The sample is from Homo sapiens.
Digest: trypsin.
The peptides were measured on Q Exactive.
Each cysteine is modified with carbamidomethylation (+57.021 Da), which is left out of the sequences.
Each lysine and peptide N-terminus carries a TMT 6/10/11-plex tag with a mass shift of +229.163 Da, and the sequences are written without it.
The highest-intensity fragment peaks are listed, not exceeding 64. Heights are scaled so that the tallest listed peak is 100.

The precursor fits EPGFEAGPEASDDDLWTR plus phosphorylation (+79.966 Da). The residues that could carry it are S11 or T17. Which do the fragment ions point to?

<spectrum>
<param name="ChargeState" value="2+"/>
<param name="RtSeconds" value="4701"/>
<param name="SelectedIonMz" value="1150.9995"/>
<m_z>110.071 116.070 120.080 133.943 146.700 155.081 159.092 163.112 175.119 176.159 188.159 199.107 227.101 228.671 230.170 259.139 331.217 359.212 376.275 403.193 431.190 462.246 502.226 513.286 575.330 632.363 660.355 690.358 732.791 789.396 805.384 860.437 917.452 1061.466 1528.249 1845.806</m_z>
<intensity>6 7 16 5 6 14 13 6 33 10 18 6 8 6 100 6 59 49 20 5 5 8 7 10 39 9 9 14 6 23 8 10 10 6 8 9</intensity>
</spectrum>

Judged by y_4+ at 575.330, y_5+ at 690.358 and y_6+ at 805.384, the fit is to S11 and not to T17. It sits on S11: EPGFEAGPEAS[+79.9663]DDDLWTR.

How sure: 99%
Fragment annotation: 175.12 = y_1+; 462.25 = y_3+; 575.33 = y_4+; 690.36 = y_5+; 805.38 = y_6+; 359.21 = b_1+; 513.29 = b_3+; 660.36 = b_4+; 789.40 = b_5+; 860.44 = b_6+; 917.45 = b_7+; 259.14 = y_2-NH3+; 331.22 = a_1+; 632.36 = a_4+; 155.08 = int(PG); 199.11 = int(PE-CO); 227.10 = int(PE); 431.19 = int(PGFE); 502.23 = int(PGFEA); 120.08 = imm F; 159.09 = imm W; 230.17 = intact tag